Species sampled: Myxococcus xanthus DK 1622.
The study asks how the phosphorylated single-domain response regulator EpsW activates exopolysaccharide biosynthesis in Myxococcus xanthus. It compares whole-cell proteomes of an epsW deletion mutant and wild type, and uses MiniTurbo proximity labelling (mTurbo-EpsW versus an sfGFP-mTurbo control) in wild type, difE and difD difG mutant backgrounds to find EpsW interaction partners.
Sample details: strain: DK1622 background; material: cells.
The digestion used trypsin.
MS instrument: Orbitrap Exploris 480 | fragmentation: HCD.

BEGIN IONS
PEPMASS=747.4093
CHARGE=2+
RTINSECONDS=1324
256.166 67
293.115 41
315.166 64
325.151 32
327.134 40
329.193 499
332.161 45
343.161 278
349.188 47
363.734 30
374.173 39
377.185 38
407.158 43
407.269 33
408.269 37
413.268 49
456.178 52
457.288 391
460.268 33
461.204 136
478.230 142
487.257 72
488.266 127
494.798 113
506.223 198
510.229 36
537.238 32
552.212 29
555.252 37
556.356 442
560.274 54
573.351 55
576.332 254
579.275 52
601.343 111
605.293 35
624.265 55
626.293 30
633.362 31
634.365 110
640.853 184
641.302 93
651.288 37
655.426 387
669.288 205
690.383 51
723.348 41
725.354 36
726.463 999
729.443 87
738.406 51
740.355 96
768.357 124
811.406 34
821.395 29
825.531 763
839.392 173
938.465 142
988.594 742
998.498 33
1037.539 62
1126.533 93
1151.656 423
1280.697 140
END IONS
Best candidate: GGVEYYVAVVKPGR
Confidence: secure
Next best: none found
Chemical formula: C69H108N18O19; Share of listed intensity explained: 78%; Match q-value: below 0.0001; From protein: Large ribosomal subunit protein uL16 (rplP, Q1D768); Protein's organism: Myxococcus xanthus
Peaks accounted for:
- 329.193: y3
- 457.288: y4
- 556.356: y5
- 655.426: y6
- 726.463: y7
- 363.734: y7 2+
- 825.531: y8
- 413.268: y8 2+
- 988.594: y9
- 494.798: y9 2+
- 1151.656: y10
- 576.332: y10 2+
- 1280.697: y11
- 640.853: y11 2+
- 690.383: y12 2+
- 343.161: b4
- 506.223: b5
- 669.288: b6
- 768.357: b7
- 839.392: b8
- 938.465: b9
- 1037.539: b10
- 325.151: b4-H2O
- 315.166: a4
- 478.230: a5
- 738.406: p-H2O 2+
- 293.115: EY internal
- 327.134: YY internal
- 456.178: EYY internal